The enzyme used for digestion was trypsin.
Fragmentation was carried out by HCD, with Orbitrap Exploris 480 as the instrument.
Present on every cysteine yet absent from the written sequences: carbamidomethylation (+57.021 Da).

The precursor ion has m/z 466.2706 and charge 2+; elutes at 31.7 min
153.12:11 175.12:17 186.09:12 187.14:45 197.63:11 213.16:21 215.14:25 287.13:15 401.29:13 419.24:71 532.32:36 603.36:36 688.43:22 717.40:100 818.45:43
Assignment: LTNALPFR [99%]
Share of listed intensity explained: 84%
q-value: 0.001
Precursor neutral mass: 930.527 Da
Assignments: y6 = 717.40, y3 = 419.24, a2 = 187.14, y7 = 818.45, y4 = 532.32, y5 = 603.36, b2 = 215.14, y1 = 175.12, int(TNA) = 287.13, int(NA) = 186.09